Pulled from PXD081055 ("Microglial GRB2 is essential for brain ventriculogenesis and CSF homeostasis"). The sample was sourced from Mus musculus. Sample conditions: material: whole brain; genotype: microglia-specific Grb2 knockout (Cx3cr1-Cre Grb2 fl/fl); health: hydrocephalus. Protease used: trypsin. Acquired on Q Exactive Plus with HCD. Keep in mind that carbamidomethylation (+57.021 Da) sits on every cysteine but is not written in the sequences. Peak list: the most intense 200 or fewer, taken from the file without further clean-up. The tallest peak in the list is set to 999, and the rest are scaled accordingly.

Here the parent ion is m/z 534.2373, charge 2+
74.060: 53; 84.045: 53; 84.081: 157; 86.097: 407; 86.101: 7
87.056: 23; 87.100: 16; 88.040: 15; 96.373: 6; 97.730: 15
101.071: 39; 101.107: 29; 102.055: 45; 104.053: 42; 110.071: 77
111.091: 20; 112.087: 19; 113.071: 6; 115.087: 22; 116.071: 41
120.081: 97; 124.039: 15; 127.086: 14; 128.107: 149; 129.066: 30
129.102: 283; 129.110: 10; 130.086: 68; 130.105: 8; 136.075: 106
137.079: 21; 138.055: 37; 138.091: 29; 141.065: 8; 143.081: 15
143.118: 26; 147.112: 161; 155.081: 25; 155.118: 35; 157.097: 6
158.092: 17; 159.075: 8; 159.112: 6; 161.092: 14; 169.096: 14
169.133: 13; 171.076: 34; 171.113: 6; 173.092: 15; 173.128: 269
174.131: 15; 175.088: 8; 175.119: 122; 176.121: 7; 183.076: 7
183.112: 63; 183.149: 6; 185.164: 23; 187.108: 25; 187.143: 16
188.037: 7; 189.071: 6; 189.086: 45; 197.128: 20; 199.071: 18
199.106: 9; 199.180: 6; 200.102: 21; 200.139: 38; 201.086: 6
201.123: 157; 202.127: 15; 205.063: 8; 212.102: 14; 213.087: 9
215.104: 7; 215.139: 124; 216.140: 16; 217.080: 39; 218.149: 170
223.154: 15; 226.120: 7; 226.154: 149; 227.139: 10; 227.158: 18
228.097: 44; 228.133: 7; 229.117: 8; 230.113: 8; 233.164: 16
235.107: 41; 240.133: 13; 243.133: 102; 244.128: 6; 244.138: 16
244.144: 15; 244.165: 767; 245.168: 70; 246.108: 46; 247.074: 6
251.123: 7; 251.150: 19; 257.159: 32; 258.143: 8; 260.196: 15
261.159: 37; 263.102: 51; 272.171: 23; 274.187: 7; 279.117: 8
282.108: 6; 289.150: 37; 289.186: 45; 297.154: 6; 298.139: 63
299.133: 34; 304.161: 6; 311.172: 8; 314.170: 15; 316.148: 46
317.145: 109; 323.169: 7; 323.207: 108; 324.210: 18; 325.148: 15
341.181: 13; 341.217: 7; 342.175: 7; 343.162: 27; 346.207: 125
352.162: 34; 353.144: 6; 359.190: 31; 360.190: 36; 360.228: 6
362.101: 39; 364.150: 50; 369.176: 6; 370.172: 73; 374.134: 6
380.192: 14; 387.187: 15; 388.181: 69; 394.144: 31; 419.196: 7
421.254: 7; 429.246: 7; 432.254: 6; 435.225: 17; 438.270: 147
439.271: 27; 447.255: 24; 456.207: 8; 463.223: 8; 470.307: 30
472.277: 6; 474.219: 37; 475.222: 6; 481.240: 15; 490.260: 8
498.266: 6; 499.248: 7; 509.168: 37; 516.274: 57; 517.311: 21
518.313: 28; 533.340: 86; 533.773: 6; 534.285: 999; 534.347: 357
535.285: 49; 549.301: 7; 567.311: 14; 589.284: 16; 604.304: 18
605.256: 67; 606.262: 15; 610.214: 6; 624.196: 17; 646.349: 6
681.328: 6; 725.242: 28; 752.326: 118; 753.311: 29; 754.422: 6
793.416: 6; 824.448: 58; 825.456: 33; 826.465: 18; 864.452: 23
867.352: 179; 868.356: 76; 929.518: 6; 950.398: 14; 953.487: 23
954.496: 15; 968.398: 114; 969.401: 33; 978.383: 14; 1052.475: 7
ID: VTDFMDDPK, 0.99
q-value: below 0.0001
Precursor neutral mass: 1066.460 Da
Residues whose order the peaks leave open: none
Peak annotations: 244.17: y2+, 129.10: y1-H2O+, 173.13: a2+, 867.35: y7+, 147.11: y1+, 84.08: K-NH3 immonium, 201.12: b2+, 226.15: y2-H2O+, 752.33: y6+, 968.40: y8+, 120.08: F immonium, 868.36: y7+ isotope, 245.17: y2+ isotope, 130.09: y1-NH3+, 605.26: y5+, 183.11: b2-H2O+, 298.14: b3-H2O+, 74.06: T immonium, 364.15: int(TDF), 316.15: b3+, 104.05: M immonium, 362.10: int(MDD), 474.22: y4+, 509.17: int(DFMD), 969.40: y8+ isotope, 394.14: int(DFM), 359.19: y3+, 101.11: K immonium, 227.16: y2-H2O+ isotope, 174.13: a2+ isotope, 88.04: D immonium, 202.13: b2+ isotope, 606.26: y5+ isotope, 950.40: y8-H2O+, 341.18: y3-H2O+, 227.14: y2-NH3+, 130.11: y1-H2O+ isotope, 456.21: y4-H2O+, 475.22: y4+ isotope